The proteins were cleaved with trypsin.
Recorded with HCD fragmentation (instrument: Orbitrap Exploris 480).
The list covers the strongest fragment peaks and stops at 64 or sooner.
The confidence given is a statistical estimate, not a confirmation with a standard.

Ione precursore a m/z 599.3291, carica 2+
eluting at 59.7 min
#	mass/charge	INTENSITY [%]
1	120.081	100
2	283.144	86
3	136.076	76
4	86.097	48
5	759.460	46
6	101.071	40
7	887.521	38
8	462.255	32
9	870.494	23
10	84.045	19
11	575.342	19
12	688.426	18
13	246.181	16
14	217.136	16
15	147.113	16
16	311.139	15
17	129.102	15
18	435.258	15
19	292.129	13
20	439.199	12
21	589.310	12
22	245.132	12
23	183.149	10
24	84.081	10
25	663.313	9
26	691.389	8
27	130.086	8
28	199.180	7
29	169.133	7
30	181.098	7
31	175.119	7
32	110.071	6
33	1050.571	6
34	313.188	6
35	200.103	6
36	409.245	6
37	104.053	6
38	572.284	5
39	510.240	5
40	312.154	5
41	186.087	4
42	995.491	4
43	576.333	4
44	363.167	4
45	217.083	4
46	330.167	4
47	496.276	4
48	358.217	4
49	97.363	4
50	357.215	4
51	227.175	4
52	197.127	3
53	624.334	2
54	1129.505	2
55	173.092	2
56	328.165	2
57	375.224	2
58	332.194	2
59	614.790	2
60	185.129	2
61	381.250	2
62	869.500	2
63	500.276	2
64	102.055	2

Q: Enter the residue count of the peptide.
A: The peptide has 10 residues.

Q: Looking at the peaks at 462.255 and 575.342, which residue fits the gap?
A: The observed gap, 113.087, agrees with the residue mass of leucine or isoleucine (L/I), 113.084.

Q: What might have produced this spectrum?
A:
* FYQALISEVK [99%]

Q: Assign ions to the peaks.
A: 120.081 (imm(F)) | 283.144 (a2) | 136.076 (imm(Y)) | 86.097 (imm(L/I)) | 759.460 (y7) | 101.071 (imm(Q)) | 887.521 (y8) | 462.255 (y4) | 870.494 (y8-17) | 84.045 (imm(E-18)) | 575.342 (y5) | 688.426 (y6) | 246.181 (y2) | 147.113 (y1) | 311.139 (b2) | 129.102 (y1-18) | 435.258 (y8-18^2) | 292.129 (internal YQ) | 439.199 (b3) | 84.081 (imm(K-17)) | 130.086 (y1-17) | 199.180 (internal LI-28) | 1050.571 (y9) | 313.188 (internal QAL) | 200.103 (internal QA) | 510.240 (b4) | 312.154 (internal ISE-18) | 363.167 (internal YQA) | 217.083 (internal SE) | 330.167 (internal ISE) | 357.215 (y3-18) | 227.175 (internal LI) | 375.224 (y3) | 185.129 (internal AL) | 869.500 (y8-18) | 102.055 (imm(E))

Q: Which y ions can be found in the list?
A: y1, y2, y3, y4, y5, y6, y7, y8 and y9.

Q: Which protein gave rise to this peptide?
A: Transcriptional regulator, AsnC family (Pden_0653, A1AZS1), residues 129 to 138.

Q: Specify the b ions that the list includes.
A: b2, b3 and b4.

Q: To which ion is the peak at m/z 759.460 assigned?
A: The ion y7 accounts for m/z 759.460: the last 7 residues (ALISEVK), charge 1+.